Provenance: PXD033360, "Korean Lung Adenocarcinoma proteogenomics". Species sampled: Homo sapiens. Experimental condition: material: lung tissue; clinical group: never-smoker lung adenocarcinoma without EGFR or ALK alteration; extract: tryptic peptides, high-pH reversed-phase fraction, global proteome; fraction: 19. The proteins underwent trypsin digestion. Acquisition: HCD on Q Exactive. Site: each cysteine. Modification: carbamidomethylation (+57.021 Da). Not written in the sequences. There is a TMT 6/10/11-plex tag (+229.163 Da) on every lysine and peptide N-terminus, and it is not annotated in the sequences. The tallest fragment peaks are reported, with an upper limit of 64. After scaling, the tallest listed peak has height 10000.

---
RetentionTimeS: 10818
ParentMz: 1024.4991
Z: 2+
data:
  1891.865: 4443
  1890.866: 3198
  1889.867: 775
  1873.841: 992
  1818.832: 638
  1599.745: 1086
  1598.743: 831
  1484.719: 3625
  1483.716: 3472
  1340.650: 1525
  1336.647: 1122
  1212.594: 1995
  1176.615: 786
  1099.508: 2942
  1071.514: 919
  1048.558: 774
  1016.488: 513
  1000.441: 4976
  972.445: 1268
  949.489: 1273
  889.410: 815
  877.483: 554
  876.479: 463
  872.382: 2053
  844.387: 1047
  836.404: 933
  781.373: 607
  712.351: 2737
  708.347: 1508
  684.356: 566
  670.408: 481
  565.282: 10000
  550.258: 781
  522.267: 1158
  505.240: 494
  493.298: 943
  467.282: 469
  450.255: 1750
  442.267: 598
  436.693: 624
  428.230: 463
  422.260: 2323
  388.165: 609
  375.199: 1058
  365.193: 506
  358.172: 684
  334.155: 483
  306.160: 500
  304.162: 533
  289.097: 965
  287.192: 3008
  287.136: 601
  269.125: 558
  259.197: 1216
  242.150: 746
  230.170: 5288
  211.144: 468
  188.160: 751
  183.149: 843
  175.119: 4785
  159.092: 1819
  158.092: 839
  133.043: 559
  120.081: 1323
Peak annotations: 120.081: Imm-F | 133.043: Imm-C(cam) | 158.092: y1-NH3 | 159.092: Imm-W | 175.119: y1 | 230.170: intact tag | 242.150: internal-LQ | 259.197: a1 | 287.136: y2-NH3 | 287.192: b1 | 289.097: internal-CQ | 304.162: y2 | 306.160: internal-WF-CO | 334.155: internal-WF | 358.172: y3-NH3 | 375.199: y3 | 388.165: internal-CQV | 422.260: a2 | 428.230: internal-LQW | 450.255: b2 | 505.240: y4-NH3 | 522.267: y4 | 565.282: b3 | 684.356: a4 | 708.347: y5 | 712.351: b4 | 836.404: y6 | 844.387: a5 | 872.382: b5 | 949.489: y7 | 972.445: a6 | 1000.441: b6 | 1048.558: y8 | 1071.514: a7 | 1099.508: b7 | 1176.615: y9 | 1212.594: b8 | 1336.647: y10 | 1340.650: b9 | 1483.716: y11 | 1484.719: y11 13C | 1598.743: y12 | 1599.745: y12 13C
Ranking:
1. GYDFCQVLQWFAER - 0.99
Error: +0.6 ppm
Explained intensity: 79%
Cleavages seen: 13 of 13
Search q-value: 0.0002
Taxon: Homo sapiens
Neutral mass: 2046.984 Da